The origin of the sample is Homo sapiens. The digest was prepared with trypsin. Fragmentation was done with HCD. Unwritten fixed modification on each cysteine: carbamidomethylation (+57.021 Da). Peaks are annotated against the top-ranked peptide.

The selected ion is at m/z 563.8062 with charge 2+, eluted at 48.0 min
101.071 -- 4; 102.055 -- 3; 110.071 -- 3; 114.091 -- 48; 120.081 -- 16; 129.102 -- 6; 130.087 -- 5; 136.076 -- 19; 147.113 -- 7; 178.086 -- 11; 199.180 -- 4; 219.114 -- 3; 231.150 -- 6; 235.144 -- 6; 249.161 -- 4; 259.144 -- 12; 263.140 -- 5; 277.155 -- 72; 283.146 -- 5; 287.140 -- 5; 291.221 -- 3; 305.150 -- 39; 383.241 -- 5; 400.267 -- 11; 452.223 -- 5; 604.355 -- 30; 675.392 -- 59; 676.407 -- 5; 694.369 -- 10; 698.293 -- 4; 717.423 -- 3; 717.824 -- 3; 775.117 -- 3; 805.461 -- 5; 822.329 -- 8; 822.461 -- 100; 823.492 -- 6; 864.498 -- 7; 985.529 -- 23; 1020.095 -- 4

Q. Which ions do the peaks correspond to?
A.
- 147.113: y1
- 400.267: y3
- 604.355: y5
- 675.392: y6
- 822.461: y7
- 985.529: y8
- 305.150: b2
- 452.223: b3
- 129.102: y1-18
- 130.087: y1-17
- 383.241: y3-17
- 287.140: b2-18
- 114.091: a1
- 277.155: a2
- 219.114: internal-FA
- 120.081: immonium F
- 136.076: immonium Y

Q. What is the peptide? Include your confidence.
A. [+42.0106]-VYFAGFPRK
Reliability: 99%

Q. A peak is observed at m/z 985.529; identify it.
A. m/z 985.529, ion y8, the last 8 residues (YFAGFPRK), charge 1+.

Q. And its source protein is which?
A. Vitamin K-dependent protein S (PROS1, P07225), residues 425 to 433.

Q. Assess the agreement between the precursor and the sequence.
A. Referenced to the computed m/z of 563.8058, the error is +0.6 ppm.